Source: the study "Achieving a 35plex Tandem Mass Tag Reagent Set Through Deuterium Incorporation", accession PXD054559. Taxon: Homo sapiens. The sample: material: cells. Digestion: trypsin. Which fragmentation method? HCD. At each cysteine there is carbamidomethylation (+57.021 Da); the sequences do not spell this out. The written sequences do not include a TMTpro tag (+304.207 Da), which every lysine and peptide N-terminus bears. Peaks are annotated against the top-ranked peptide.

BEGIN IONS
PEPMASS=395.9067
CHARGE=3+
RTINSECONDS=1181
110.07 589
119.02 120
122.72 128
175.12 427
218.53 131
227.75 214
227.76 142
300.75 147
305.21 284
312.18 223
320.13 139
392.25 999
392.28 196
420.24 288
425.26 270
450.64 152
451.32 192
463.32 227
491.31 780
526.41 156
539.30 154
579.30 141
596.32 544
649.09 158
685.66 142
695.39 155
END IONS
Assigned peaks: 175.12 y1, 312.18 y2, 425.26 y3, 539.30 y4, 596.32 y5, 695.39 y6, 392.25 b1, 491.31 b2, 579.30 y5-NH3, 463.32 a2, 110.07 H immonium, 305.21 intact tag
Proposed peptide: SVVGNLHR - 99%
Modified residues: only the fixed ones
Chemical formula: C45[13C]7H89N15[15N]2O14
Calculated monoisotopic mass: 1184.6950 Da
Mass error: +2.7 ppm
Matched intensity: 68%
Protein match: 28S rRNA (cytosine(4447)-C(5))-methyltransferase (NOP2, P46087)
Protein's organism: Homo sapiens
Measured neutral mass: 1184.698 Da